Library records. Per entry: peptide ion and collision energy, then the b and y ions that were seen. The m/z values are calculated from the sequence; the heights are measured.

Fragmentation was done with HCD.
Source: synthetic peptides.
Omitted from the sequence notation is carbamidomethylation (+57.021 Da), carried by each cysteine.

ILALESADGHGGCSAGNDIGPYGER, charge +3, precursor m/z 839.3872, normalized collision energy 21
175.119 -> I=3 = y1+
227.175 -> I=55 = b2+
298.213 -> I=43 = b3+
304.162 -> I=1 = y2+
311.153 -> I=3 = y5++
339.664 -> I=1 = y6++
361.183 -> I=6 = y3+
396.206 -> I=1 = y7++
411.297 -> I=13 = b4+
453.719 -> I=1 = y8++
510.741 -> I=2 = y9++
524.246 -> I=1 = y4+
539.252 -> I=4 = y10++
540.339 -> I=12 = b5+
561.283 -> I=1 = b12++
574.770 -> I=3 = y11++
618.286 -> I=4 = y12++
621.299 -> I=14 = y5+
641.298 -> I=3 = b13++
678.321 -> I=60 = y6+
684.814 -> I=5 = b14++
698.302 -> I=1 = y13++
698.408 -> I=2 = b7+
720.333 -> I=6 = b15++
748.844 -> I=5 = b16++
755.323 -> I=1 = y15++
791.405 -> I=18 = y7+
805.865 -> I=5 = b17++
813.435 -> I=3 = b8+
823.852 -> I=1 = y16++
852.363 -> I=10 = y17++
863.378 -> I=33 = b18++
906.432 -> I=14 = y8+
909.877 -> I=11 = y18++
919.921 -> I=16 = b19++
945.395 -> I=16 = y19++
948.431 -> I=5 = b20++
988.911 -> I=47 = y20++
1007.516 -> I=2 = b10+
1020.474 -> I=5 = y9+
1053.432 -> I=55 = y21++
1064.537 -> I=1 = b11+
1077.496 -> I=14 = y10+
1078.489 -> I=8 = b22++
1109.974 -> I=35 = y22++
1121.559 -> I=1 = b12+
1145.493 -> I=100 = y23++
1148.533 -> I=3 = y11+
1171.521 -> I=1 = b24++
1202.035 -> I=9 = y24++
1235.565 -> I=2 = y12+
1281.589 -> I=2 = b13+
1368.621 -> I=1 = b14+
1439.658 -> I=2 = b15+
1496.680 -> I=1 = b16+
1509.639 -> I=1 = y15+
1703.719 -> I=1 = y17+
1725.750 -> I=1 = b18+

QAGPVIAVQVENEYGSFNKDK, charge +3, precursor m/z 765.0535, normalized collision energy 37
147.113 -> I=30 = y1+
200.103 -> I=64 = b2+
257.124 -> I=20 = b3+
262.140 -> I=48 = y2+
390.235 -> I=43 = y3+
453.246 -> I=20 = b5+
479.735 -> I=14 = y8++
504.278 -> I=66 = y4+
566.330 -> I=22 = b6+
601.278 -> I=5 = y10++
637.367 -> I=34 = b7+
651.346 -> I=34 = y5+
665.799 -> I=5 = y11++
715.333 -> I=4 = y12++
736.435 -> I=9 = b8+
738.378 -> I=40 = y6+
779.363 -> I=12 = y13++
795.400 -> I=100 = y7+
864.494 -> I=6 = b9+
958.463 -> I=81 = y8+
1087.505 -> I=23 = y9+
1201.548 -> I=47 = y10+
1330.591 -> I=52 = y11+
1429.659 -> I=38 = y12+
1557.718 -> I=10 = y13+
1656.786 -> I=6 = y14+
1727.823 -> I=9 = y15+

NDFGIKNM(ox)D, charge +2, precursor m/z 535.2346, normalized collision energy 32
134.045 -> I=30 = y1+
230.077 -> I=95 = b2+
377.146 -> I=38 = b3+
395.123 -> I=50 = y3+
523.218 -> I=87 = y4+
636.302 -> I=39 = y5+
693.324 -> I=100 = y6+
840.392 -> I=65 = y7+